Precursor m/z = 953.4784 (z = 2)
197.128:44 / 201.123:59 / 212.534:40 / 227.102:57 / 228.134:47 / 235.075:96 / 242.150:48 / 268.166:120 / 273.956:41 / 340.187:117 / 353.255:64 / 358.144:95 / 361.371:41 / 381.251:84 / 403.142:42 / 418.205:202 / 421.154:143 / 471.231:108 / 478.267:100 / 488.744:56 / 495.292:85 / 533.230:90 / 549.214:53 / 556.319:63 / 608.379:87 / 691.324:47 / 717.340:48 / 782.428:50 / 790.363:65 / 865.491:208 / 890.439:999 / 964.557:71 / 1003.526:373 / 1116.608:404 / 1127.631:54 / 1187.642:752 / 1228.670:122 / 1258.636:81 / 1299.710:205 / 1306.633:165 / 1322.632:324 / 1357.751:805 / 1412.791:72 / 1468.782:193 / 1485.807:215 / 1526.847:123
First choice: M(ox)SWQGIALLPFIDQDR, 0.99
Mods: oxidation on M1; Elemental formula: C86H132N22O25S; Monoisotopic mass: 1904.9455 Da; Precursor error: -1.7 ppm; Explained intensity: 61%; Organism: Saccharomyces cerevisiae; Precursor neutral mass: 1904.942 Da
Explained peaks: 235.075 (b2) | 242.150 (internal-GIA) | 403.142 (b3-18) | 418.205 (y3) | 421.154 (b3) | 533.230 (y4) | 549.214 (b4) | 790.363 (b7) | 890.439 (y7) | 1003.526 (y8) | 1116.608 (y9) | 1187.642 (y10) | 1357.751 (y12) | 1468.782 (y13-17) | 1485.807 (y13)

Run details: The sample under study is from Saccharomyces cerevisiae. Sample details: material: affinity pull-down eluate. The digest was prepared with trypsin. Spectra were acquired on Orbitrap Fusion Lumos. Fragments with a clear isotope pattern were recalculated as singly charged ions.